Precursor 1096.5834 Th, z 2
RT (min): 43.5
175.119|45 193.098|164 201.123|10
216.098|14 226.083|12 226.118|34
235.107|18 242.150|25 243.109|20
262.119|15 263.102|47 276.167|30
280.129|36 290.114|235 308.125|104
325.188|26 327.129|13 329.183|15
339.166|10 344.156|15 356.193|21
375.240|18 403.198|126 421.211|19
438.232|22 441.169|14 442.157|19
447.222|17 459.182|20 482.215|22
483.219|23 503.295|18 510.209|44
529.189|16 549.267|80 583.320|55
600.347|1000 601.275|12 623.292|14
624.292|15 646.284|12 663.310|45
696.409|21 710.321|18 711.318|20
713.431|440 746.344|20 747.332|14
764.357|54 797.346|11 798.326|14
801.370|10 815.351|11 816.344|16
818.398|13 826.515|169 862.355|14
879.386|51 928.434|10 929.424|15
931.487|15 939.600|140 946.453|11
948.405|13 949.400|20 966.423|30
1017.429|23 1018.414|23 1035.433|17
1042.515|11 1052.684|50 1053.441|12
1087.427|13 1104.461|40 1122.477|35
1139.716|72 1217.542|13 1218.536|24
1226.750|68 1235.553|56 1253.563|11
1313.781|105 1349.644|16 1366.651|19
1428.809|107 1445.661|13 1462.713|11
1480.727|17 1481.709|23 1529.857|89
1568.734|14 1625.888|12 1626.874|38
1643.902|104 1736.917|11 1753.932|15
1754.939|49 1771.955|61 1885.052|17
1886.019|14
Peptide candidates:
1. [+57.0215]-YSIQNTDSSSLLIIPQVTR 0.45
Neutral mass: 2191.152 Da
Identified fragments: 600.347 = y5, 713.431 = y6, 290.114 = b2-H2O, 826.515 = y7, 193.098 = a1, 939.600 = y8, 403.198 = b3-H2O, 1428.809 = y13, 1313.781 = y12, 308.125 = b2, 1643.902 = y15, 1529.857 = y14, 549.267 = b4, 1139.716 = y10, 1226.750 = y11, 1771.955 = y16, 1235.553 = b11-H2O, 583.320 = y5-NH3, 764.357 = b6, 879.386 = b7, 1052.684 = y9, 1754.939 = y16-NH3, 663.310 = b5, 175.119 = y1, 1626.874 = y15-NH3, 280.129 = a2, 1122.477 = b10-H2O, 226.118 = internal-PQ, 276.167 = y2, 966.423 = b8, 325.188 = internal-PQV, 242.150 = internal-IQ, 696.409 = y6-NH3, 356.193 = internal-IQN, 746.344 = b6-H2O, 459.182 = internal-QNTD, 243.109 = internal-QN, 949.400 = b8-NH3, 421.211 = b3, 1366.651 = b12, 503.295 = y4, 1035.433 = b9-H2O, 1885.052 = y17, 344.156 = internal-QNT, 1753.932 = y16-H2O, 329.183 = internal-SIQ, 862.355 = b7-NH3, 216.098 = internal-NT, 747.332 = b6-NH3, 948.405 = b8-H2O, 1053.441 = b9, 1625.888 = y15-H2O, 646.284 = b5-NH3, 1253.563 = b11, 1462.713 = b13-NH3, 201.123 = internal-SI

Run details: This sample is of Sus scrofa domesticus origin. Sample conditions: material: decellularized heart extracellular matrix hydrogel. Protease: trypsin. Instrument: Q Exactive HF, HCD.